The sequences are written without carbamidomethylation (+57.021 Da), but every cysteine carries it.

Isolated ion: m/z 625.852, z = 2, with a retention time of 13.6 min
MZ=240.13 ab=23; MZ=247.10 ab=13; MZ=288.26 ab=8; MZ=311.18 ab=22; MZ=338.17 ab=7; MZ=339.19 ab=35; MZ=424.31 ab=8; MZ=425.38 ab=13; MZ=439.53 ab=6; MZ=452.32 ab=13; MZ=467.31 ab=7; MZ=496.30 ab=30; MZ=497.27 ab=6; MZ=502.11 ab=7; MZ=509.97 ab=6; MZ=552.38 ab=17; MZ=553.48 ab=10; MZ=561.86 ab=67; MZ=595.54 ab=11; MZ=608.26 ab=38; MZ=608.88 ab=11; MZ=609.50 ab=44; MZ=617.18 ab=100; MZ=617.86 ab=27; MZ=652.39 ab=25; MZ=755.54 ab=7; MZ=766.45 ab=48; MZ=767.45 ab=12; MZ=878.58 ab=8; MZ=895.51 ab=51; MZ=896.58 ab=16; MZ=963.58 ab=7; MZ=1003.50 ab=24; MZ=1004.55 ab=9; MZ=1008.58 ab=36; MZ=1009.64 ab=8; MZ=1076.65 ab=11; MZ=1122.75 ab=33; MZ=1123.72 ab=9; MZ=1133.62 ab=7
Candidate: KNIENGVAHIR
Estimated confidence: secure
Close rivals: none found
Elemental formula: C53H91N19O16
Share of listed intensity explained: 66%
Bonds covered: 10 of 10
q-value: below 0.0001
Explained peaks:
MZ=240.13 ab=23 ion=unassigned; MZ=247.10 ab=13 ion=unassigned; MZ=288.26 ab=8 ion=y2; MZ=311.18 ab=22 ion=unassigned; MZ=338.17 ab=7 ion=b3-H2O; MZ=339.19 ab=35 ion=b3-NH3; MZ=424.31 ab=8 ion=unassigned; MZ=425.38 ab=13 ion=y3; MZ=439.53 ab=6 ion=unassigned; MZ=452.32 ab=13 ion=unassigned; MZ=467.31 ab=7 ion=b4-H2O; MZ=496.30 ab=30 ion=y4; MZ=497.27 ab=6 ion=y4 iso1; MZ=502.11 ab=7 ion=unassigned; MZ=509.97 ab=6 ion=unassigned; MZ=552.38 ab=17 ion=unassigned; MZ=553.48 ab=10 ion=unassigned; MZ=561.86 ab=67 ion=y10^2+; MZ=595.54 ab=11 ion=y5; MZ=608.26 ab=38 ion=unassigned; MZ=608.88 ab=11 ion=unassigned; MZ=609.50 ab=44 ion=unassigned; MZ=617.18 ab=100 ion=p-H2O^2+; MZ=617.86 ab=27 ion=unassigned; MZ=652.39 ab=25 ion=y6; MZ=755.54 ab=7 ion=b7; MZ=766.45 ab=48 ion=y7; MZ=767.45 ab=12 ion=y7 iso1; MZ=878.58 ab=8 ion=y8-NH3; MZ=895.51 ab=51 ion=y8; MZ=896.58 ab=16 ion=y8 iso1; MZ=963.58 ab=7 ion=b9; MZ=1003.50 ab=24 ion=unassigned; MZ=1004.55 ab=9 ion=unassigned; MZ=1008.58 ab=36 ion=y9; MZ=1009.64 ab=8 ion=y9 iso1; MZ=1076.65 ab=11 ion=b10; MZ=1122.75 ab=33 ion=y10; MZ=1123.72 ab=9 ion=y10 iso1; MZ=1133.62 ab=7 ion=unassigned

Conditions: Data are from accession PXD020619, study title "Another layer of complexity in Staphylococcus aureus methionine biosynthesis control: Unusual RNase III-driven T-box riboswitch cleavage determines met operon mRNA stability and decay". Sample source (organism): Staphylococcus aureus subsp. aureus str. Newman. Sample conditions: strain: Newman; material: cells; medium: chemically defined medium without methionine; treatment: methionine addition after methionine deprivation; dose: 10 mM methionine; time: 240 min after methionine addition; method: Orbitrap Elite, label-free. Protease for the digest: trypsin. Fragmented using CID. Expect fragment mass errors of up to 0.5 m/z.